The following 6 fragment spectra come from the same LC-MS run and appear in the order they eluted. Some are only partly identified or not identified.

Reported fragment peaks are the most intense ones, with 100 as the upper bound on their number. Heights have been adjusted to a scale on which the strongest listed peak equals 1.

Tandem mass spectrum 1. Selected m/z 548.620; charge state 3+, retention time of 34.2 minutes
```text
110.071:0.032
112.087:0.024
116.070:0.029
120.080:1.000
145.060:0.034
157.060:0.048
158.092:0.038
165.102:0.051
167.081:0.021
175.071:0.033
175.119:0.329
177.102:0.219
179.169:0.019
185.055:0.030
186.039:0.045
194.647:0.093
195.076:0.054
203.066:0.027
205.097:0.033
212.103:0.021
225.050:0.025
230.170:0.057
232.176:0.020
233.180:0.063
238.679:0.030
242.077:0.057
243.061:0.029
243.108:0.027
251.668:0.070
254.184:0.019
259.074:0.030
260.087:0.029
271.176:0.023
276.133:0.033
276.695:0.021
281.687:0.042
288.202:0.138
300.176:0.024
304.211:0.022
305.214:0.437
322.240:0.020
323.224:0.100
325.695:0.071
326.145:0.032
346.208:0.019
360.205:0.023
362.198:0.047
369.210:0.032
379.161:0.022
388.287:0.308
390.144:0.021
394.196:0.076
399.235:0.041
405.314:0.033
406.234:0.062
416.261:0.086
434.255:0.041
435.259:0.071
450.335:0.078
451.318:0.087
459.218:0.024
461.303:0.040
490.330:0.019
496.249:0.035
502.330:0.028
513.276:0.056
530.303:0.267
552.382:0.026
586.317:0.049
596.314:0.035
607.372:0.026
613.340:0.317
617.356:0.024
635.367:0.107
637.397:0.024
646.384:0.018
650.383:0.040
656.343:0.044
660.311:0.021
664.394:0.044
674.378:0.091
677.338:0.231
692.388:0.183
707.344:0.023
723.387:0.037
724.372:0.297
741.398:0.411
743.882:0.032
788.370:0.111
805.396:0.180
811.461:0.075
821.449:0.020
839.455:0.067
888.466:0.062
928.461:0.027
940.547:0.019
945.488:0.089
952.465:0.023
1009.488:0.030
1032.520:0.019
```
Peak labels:
m/z 112.087: Imm-R-NH3
m/z 120.080: Imm-F
m/z 158.092: y1-NH3
m/z 175.119: y1
m/z 242.077: internal-DSG-H2O
m/z 260.087: internal-DSG
m/z 271.176: y2-NH3
m/z 288.202: y2
m/z 305.214: intact tag
m/z 390.144: internal-QM[Oxidation]N
m/z 399.235: y3-NH3
m/z 405.314: a1
m/z 416.261: y3
m/z 513.276: y4-NH3
m/z 530.303: y4
m/z 607.372: a3
m/z 613.340: y5-CH4SO
m/z 617.356: b3-H2O
m/z 635.367: b3
m/z 660.311: y5-NH3
m/z 664.394: a4
m/z 674.378: b4-H2O
m/z 677.338: y5
m/z 692.388: b4
m/z 741.398: y6-CH4SO
m/z 788.370: y6-NH3
m/z 805.396: y6
m/z 811.461: a5
m/z 821.449: b5-H2O
m/z 839.455: b5
m/z 888.466: y7-CH4SO
m/z 945.488: y8-CH4SO
m/z 952.465: y7
m/z 1009.488: y8
m/z 1032.520: y9-CH4SO
Plausible peptides:
* K[TMTpro]DSGFQM[Oxidation]NQLR: low, 50%
* [TMTpro]-KDSGFQM[Oxidation]NQLR: low, 45%
Localization is not certain.
Taxon: Homo sapiens

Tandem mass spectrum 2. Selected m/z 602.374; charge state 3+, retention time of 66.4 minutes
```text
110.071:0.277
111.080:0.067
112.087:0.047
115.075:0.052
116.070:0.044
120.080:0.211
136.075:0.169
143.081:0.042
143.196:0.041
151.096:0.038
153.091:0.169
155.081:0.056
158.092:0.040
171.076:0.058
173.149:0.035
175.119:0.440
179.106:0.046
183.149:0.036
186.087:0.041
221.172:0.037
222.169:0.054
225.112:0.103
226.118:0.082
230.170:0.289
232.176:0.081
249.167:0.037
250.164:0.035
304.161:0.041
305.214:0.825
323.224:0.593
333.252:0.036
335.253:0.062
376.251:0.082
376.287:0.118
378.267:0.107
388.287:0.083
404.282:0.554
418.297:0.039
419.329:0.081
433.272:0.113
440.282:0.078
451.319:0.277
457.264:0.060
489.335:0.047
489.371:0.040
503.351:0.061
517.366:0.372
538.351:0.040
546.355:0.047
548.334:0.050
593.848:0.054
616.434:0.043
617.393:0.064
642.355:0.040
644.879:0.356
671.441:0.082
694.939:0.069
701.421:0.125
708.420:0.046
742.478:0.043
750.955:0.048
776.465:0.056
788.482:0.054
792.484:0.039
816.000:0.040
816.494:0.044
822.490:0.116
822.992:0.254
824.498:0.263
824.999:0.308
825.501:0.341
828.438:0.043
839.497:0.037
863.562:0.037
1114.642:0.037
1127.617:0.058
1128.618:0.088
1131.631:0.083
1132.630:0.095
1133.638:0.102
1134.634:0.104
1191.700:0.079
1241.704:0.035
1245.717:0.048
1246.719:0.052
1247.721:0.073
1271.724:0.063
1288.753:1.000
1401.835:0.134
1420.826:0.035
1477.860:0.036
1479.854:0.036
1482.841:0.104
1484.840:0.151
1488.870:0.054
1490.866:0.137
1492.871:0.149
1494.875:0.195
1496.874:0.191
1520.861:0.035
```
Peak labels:
m/z 112.087: Imm-R-NH3
m/z 158.092: y1-NH3
m/z 175.119: y1
m/z 226.118: internal-PGA
m/z 304.161: y2
m/z 305.214: intact tag
m/z 376.287: a1
m/z 404.282: b1
m/z 489.371: a2
m/z 517.366: b2
m/z 644.879: y9++
m/z 671.441: b4
m/z 694.939: b8++
m/z 701.421: y10++
m/z 742.478: b5
m/z 816.000: b10++
m/z 816.494: b10++ 13C
m/z 1191.700: y8
m/z 1271.724: y9-NH3
m/z 1288.753: y9
m/z 1401.835: y10
Plausible peptides:
* [TMTpro]-VIPGAAE[Methyl]K[TMTpro]IER: medium, 75%
* [TMTpro]-VIPGAAEK[TMTpro]IE[Methyl]R: very low, 10%
Localization is not certain.
Taxon: Homo sapiens

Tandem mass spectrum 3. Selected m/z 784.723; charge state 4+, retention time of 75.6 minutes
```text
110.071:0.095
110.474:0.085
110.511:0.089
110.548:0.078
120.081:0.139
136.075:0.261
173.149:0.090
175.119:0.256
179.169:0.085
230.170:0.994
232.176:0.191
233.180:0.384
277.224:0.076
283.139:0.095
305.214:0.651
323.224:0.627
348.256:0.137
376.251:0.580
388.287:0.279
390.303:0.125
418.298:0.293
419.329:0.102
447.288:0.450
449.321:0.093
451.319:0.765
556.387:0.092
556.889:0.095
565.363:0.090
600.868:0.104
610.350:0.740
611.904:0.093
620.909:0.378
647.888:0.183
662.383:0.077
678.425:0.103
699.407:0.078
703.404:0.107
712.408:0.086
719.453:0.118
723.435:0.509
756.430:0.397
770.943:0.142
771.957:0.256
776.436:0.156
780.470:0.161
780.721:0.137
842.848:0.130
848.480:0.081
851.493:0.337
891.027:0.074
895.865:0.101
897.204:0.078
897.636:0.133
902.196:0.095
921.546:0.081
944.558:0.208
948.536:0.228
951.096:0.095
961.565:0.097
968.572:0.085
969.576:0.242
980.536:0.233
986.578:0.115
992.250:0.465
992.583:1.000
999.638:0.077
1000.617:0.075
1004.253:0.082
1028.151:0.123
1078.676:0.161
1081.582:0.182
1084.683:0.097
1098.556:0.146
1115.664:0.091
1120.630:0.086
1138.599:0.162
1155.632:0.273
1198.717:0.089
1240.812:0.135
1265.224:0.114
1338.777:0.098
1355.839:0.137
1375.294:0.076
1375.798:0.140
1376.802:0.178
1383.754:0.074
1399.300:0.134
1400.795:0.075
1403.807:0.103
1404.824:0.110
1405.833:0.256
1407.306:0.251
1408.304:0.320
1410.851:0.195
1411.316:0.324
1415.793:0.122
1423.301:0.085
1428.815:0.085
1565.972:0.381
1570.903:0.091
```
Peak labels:
m/z 136.075: Imm-Y
m/z 305.214: intact tag
m/z 348.256: a1
m/z 376.251: b1
m/z 447.288: b2
m/z 451.319: y1
m/z 610.350: b3
m/z 611.904: y5-H2O++
m/z 620.909: y5++
m/z 678.425: y6++
m/z 719.453: y11+++
m/z 723.435: b4
m/z 780.470: precursor-NH3++++
m/z 780.721: precursor-NH3++++ 13C
m/z 842.848: y14+++
m/z 851.493: b5
m/z 891.027: b11++
m/z 895.865: b16+++
m/z 897.204: y15+++
m/z 948.536: b12++
m/z 980.536: b6
m/z 999.638: y9++
m/z 1028.151: y10++
m/z 1078.676: y11++
m/z 1081.582: b7
m/z 1138.599: b8
m/z 1198.717: y13-NH3++
m/z 1240.812: y5
m/z 1355.839: y6
m/z 1565.972: y8
m/z 1570.903: b9
Plausible peptides:
* [TMTpro]-AAYLQETGK[TMTpro]PLDE[Methyl]TLK[TMTpro]K[TMTpro]: low, 60%

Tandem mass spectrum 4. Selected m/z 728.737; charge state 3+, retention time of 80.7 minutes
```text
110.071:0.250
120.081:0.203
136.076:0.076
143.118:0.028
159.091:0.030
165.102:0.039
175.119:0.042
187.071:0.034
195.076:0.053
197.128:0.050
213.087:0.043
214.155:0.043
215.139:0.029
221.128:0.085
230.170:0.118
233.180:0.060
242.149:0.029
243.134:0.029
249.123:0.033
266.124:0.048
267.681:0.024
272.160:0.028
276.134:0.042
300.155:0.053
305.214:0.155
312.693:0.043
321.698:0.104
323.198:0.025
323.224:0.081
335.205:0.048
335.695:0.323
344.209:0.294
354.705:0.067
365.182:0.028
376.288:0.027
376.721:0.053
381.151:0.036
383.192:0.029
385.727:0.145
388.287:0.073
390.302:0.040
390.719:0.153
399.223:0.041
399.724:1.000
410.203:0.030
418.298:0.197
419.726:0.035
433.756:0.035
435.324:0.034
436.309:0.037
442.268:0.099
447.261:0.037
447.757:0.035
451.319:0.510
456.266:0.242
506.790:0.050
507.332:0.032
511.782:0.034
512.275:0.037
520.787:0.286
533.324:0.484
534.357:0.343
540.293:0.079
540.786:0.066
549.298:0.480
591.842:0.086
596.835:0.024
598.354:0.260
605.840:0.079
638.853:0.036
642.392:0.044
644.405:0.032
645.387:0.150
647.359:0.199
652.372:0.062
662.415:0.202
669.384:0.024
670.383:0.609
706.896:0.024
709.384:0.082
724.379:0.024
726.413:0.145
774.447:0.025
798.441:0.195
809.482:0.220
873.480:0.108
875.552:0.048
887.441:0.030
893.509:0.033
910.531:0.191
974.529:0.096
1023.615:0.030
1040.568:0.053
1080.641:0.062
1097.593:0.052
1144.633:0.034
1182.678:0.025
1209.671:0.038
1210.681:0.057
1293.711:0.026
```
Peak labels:
m/z 110.071: Imm-H
m/z 120.081: Imm-F
m/z 187.071: internal-EG
m/z 197.128: internal-LT-H2O
m/z 214.155: internal-QL-CO
m/z 215.139: internal-LT
m/z 221.128: internal-TF-CO
m/z 242.149: internal-QL
m/z 243.134: internal-LE
m/z 249.123: internal-TF
m/z 266.124: internal-HQ
m/z 272.160: internal-GLT
m/z 276.134: internal-FQ
m/z 300.155: internal-LEG
m/z 305.214: intact tag
m/z 335.695: b3++
m/z 381.151: internal-N[Deamidated]HQ
m/z 390.302: a1
m/z 390.719: b4-H2O++
m/z 399.724: b4++
m/z 418.298: b1
m/z 447.261: b5-H2O++
m/z 447.757: b5-NH3++
m/z 451.319: y1
m/z 456.266: b5++
m/z 511.782: b6-H2O++
m/z 512.275: b6-NH3++
m/z 520.787: b6++
m/z 533.324: b2
m/z 534.357: y2-CH4SO
m/z 540.293: b7-H2O++
m/z 540.786: b7-NH3++
m/z 549.298: b7++
m/z 596.835: b8-H2O++
m/z 598.354: y2
m/z 605.840: b8++
m/z 642.392: a3
m/z 647.359: b9-H2O++
m/z 652.372: b3-H2O
m/z 662.415: y3-CH4SO
m/z 670.383: b3
m/z 709.384: y3-NH3
m/z 726.413: y3
m/z 798.441: b4
m/z 809.482: y4-CH4SO
m/z 873.480: y4
m/z 893.509: b5-H2O
m/z 910.531: y5-CH4SO
m/z 974.529: y5
m/z 1023.615: y6-CH4SO
m/z 1040.568: b6
m/z 1080.641: y7-CH4SO
m/z 1097.593: b7
m/z 1144.633: y7
m/z 1182.678: a8
m/z 1209.671: y8-CH4SO
m/z 1210.681: b8
m/z 1293.711: b9-H2O
Plausible peptides:
* [TMTpro]-LN[Deamidated]HQLEGLTFQM[Oxidation]K[TMTpro]: high, 99%
Modified residues: a TMTpro tag on the N-terminus, deamidation on N2, oxidation on M12 and a TMTpro tag on K13
Taxon: Homo sapiens
Order not shown by the fragments: none

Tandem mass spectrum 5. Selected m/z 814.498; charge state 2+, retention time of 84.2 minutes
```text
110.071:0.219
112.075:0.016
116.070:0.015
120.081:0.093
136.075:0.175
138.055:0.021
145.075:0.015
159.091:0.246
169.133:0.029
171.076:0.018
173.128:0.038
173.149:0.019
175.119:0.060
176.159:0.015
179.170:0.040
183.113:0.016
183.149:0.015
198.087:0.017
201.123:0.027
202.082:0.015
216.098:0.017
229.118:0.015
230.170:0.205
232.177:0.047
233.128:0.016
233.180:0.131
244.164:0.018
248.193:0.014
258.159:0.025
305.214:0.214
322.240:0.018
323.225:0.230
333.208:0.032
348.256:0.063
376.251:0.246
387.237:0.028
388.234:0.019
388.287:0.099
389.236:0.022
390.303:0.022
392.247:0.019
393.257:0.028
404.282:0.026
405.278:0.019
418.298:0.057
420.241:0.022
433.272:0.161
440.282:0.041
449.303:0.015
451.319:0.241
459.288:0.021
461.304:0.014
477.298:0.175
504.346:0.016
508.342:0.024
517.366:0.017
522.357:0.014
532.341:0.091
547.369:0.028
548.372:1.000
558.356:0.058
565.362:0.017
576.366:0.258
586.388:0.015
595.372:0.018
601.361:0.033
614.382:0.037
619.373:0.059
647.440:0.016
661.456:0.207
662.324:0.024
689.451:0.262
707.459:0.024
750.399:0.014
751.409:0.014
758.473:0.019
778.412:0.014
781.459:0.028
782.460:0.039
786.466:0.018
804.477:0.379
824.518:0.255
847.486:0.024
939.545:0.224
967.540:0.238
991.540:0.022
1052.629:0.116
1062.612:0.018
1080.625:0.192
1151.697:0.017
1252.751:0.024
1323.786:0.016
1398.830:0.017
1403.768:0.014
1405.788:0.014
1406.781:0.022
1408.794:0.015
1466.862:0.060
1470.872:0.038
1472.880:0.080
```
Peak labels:
m/z 136.075: Imm-Y
m/z 173.128: internal-TV-CO
m/z 183.113: internal-TV-H2O
m/z 201.123: internal-TV
m/z 229.118: internal-LN[Deamidated]
m/z 305.214: intact tag
m/z 348.256: a1
m/z 376.251: b1
m/z 449.303: a2
m/z 451.319: y1
m/z 459.288: b2-H2O
m/z 477.298: b2
m/z 548.372: y2
m/z 558.356: b3-H2O
m/z 576.366: b3
m/z 661.456: y3
m/z 689.451: b4
m/z 786.466: b5-H2O
m/z 804.477: b5
m/z 824.518: y4
m/z 939.545: y5
m/z 967.540: b6
m/z 1052.629: y6
m/z 1062.612: b7-H2O
m/z 1080.625: b7
m/z 1151.697: y7
m/z 1252.751: y8
Plausible peptides:
* [TMTpro]-ATVLN[Deamidated]YLPK[TMTpro]: high, 99%
Modified residues: a TMTpro tag on the N-terminus, deamidation on N5 and a TMTpro tag on K9
Order not shown by the fragments: none

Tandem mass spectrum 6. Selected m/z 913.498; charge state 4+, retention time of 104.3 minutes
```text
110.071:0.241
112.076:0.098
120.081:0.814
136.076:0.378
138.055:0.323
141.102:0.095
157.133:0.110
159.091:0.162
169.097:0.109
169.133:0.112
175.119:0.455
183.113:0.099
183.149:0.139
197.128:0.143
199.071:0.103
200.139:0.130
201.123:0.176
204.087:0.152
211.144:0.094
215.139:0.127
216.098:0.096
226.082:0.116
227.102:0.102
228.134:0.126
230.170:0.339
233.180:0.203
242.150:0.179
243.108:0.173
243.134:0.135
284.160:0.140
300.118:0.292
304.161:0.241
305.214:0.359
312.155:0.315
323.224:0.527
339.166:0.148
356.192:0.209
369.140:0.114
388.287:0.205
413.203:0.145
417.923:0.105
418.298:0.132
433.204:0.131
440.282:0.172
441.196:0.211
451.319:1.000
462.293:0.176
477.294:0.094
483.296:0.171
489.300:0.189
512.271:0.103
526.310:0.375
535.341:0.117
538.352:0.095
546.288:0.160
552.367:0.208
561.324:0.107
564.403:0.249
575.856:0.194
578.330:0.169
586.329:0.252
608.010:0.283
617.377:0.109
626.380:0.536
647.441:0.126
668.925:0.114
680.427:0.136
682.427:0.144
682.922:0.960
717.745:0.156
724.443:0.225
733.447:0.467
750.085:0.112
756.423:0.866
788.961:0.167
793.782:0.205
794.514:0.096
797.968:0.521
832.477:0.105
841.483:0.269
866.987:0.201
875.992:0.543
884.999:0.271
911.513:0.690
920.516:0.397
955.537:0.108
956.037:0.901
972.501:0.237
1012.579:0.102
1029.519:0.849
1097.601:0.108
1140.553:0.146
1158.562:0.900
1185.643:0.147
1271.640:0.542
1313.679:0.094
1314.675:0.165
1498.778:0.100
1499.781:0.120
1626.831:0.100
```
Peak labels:
m/z 175.119: y1
m/z 183.149: internal-PI-CO
m/z 197.128: internal-TI-H2O
m/z 200.139: internal-LN-CO
m/z 211.144: internal-PI
m/z 215.139: internal-TI
m/z 216.098: internal-NT
m/z 227.102: internal-EP
m/z 228.134: internal-LN
m/z 242.150: internal-LQ
m/z 243.108: internal-QN
m/z 243.134: internal-IE
m/z 304.161: y2
m/z 305.214: intact tag
m/z 356.192: internal-LQN
m/z 433.204: y3
m/z 462.293: b3++
m/z 546.288: y4
m/z 575.856: b5++
m/z 617.377: b6-H2O++
m/z 626.380: b6++
m/z 682.922: b7++
m/z 724.443: b8-H2O++
m/z 733.447: b8++
m/z 756.423: y6
m/z 788.961: b9-H2O++
m/z 797.968: b9++
m/z 832.477: b10-H2O++
m/z 841.483: b10++
m/z 875.992: b11-H2O++
m/z 884.999: b11++
m/z 911.513: b12-H2O++
m/z 920.516: b12++
m/z 956.037: b13++
m/z 972.501: y8
m/z 1012.579: b14++
m/z 1029.519: y9
m/z 1140.553: y10-H2O
m/z 1158.562: y10
m/z 1271.640: y11
m/z 1498.778: y13
m/z 1499.781: y13 13C
m/z 1626.831: y14
Plausible peptides:
* [TMTpro]-K[TMTpro]ADLNTITESSAALQNLIEGSEPILEER selected as M+1: high, 99%
Modified residues: a TMTpro tag on the N-terminus and a TMTpro tag on K1
Taxon: Homo sapiens
Order not shown by the fragments: K1-D3, L4-N5, N16-L17, S21-E22, P23-I24

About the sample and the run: Taxonomy: Homo sapiens. Protease used: trypsin. Fragmentation by HCD; spectra measured on Orbitrap Exploris 480.